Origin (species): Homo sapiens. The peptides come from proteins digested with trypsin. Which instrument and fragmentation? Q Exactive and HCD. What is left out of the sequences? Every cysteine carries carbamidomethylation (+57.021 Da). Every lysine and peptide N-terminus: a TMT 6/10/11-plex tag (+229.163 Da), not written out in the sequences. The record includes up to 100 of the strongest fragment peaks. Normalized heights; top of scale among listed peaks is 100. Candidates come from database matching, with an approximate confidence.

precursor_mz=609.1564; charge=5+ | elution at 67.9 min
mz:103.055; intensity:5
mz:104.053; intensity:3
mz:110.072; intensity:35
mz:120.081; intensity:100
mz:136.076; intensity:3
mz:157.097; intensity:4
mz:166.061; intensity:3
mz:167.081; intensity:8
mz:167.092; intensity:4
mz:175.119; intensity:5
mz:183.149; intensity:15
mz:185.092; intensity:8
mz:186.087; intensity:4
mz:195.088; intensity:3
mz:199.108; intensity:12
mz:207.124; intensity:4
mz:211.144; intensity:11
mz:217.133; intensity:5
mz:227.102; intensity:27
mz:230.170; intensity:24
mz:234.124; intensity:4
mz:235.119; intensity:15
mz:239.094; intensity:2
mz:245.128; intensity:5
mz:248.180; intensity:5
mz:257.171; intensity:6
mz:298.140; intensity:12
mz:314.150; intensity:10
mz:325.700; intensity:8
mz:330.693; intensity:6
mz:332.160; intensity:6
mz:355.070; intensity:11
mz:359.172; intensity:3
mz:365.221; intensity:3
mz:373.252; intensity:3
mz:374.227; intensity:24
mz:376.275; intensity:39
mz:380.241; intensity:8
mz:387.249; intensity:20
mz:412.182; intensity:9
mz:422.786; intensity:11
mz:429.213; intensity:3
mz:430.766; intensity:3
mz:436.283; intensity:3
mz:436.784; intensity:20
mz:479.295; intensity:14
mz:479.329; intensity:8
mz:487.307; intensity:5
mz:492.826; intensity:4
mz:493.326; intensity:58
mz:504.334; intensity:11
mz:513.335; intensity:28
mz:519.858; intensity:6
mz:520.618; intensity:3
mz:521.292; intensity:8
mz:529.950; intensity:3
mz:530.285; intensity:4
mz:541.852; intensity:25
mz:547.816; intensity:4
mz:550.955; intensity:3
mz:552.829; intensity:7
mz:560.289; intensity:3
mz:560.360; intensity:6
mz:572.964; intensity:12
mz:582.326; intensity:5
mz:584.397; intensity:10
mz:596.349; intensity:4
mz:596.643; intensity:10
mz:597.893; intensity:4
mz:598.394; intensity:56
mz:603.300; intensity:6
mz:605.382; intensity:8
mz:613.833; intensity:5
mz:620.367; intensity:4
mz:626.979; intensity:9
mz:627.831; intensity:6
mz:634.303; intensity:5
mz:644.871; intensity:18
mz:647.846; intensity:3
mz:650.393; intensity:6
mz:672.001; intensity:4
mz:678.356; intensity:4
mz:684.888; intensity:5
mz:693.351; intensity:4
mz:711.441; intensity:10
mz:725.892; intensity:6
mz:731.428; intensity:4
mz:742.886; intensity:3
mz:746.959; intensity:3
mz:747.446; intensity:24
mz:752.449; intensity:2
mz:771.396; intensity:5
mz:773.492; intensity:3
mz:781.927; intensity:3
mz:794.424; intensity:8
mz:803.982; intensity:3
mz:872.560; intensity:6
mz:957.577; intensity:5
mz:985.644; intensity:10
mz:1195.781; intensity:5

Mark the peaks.
  110.07 imm H
  120.08 imm F
  157.10 PS-28 internal
  167.08 PS-18 internal
  183.15 LP-28 internal
  185.09 PS internal
  186.09 AN internal
  199.11 PE-28 internal
  207.12 PH-28 internal
  211.14 LP internal
  217.13 FP-28 internal
  227.10 PE internal
  230.17 whole tag
  235.12 PH internal
  245.13 FP internal
  257.17 y2^2+
  298.14 PEA internal
  314.15 FPS-18 internal
  325.70 y3^2+
  332.16 FPS internal
  359.17 NFP internal
  374.23 y4^2+
  376.28 y1
  387.25 b3^2+
  412.18 PEAN internal
  429.21 PSFP internal
  430.77 y5^2+
  436.78 b4^2+
  479.30 y6^2+
  493.33 b5^2+
  513.34 y2
  541.85 b6^2+
  552.83 y7^2+
  596.35 y8^2+
  598.39 b7^2+
  644.87 y9^2+
  650.39 y3
  711.44 b9^2+
  746.96 b10^2+
  747.45 y4
  773.49 b3
  803.98 b11^2+
  872.56 b4
  957.58 y6
  985.64 b5
  1195.78 b7

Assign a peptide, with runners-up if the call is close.
  KGEVLPLPEANFPSFPLPHHK | high

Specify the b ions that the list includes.
b3, b4, b5, b6, b7, b9, b10 and b11.